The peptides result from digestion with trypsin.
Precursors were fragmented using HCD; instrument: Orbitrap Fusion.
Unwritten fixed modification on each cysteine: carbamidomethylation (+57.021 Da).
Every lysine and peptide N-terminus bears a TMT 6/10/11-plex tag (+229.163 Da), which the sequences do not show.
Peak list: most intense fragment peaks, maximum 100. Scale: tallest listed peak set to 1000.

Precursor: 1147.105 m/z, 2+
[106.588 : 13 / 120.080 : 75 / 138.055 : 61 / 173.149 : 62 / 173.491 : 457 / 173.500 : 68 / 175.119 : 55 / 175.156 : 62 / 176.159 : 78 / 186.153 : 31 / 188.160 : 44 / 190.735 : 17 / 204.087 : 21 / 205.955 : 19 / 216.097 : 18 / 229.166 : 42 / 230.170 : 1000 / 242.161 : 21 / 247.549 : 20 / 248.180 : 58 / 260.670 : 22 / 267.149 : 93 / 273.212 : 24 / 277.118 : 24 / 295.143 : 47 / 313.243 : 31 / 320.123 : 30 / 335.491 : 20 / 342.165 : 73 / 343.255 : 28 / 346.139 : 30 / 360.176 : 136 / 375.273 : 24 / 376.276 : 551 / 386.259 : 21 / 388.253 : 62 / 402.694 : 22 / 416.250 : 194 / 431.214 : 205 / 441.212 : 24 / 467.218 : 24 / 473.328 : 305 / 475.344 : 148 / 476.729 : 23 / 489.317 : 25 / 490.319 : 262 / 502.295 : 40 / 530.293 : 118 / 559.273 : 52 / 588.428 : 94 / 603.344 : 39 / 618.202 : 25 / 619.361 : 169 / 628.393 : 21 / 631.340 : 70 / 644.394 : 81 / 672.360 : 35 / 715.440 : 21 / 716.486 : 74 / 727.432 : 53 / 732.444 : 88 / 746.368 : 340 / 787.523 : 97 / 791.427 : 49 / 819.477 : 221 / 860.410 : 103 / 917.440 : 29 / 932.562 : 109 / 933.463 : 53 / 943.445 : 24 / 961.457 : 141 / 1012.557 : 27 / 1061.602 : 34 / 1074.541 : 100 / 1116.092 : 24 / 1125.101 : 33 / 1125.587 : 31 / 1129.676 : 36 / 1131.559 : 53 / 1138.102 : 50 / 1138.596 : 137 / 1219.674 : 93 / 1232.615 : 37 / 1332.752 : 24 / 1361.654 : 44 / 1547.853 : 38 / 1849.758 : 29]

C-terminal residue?
Lysine, K.

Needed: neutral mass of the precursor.
2292.195 Da, from (m/z − 1.00728) × 2.

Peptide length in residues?
16 residues.

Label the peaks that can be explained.
NT internal	216.10
tag ion	230.17
y1	376.28
a1	388.25
b1	416.25
TEIS internal	431.21
y2	490.32
a2	502.30
b2	530.29
a3	603.34
y3	619.36
b3	631.34
y4	732.44
b4	746.37
y5	819.48
b5	860.41
y6	932.56
a6	933.46
b6-18	943.45
b6	961.46
y7	1061.60
b7	1074.54
b8	1131.56
precursor-18^2	1138.10
precursor-17^2	1138.60
y9	1219.67
b9	1232.62
y10	1332.75
b10	1361.65
y12	1547.85

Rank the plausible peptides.
1) WNTDNTLGTEISLENK, firm

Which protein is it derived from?
Non-selective voltage-gated ion channel VDAC3 (VDAC3, Q29380), residues 75 to 90; number of other genes with the same peptide: 2.

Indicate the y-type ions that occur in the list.
y1, y2, y3, y4, y5, y6, y7, y9, y10 and y12.

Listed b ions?
b1, b2, b3, b4, b5, b6, b7, b8, b9 and b10.

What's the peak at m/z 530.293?
The ion b2 gives the peak at m/z 530.293; it corresponds to the first 2 residues (WN), charge 1+.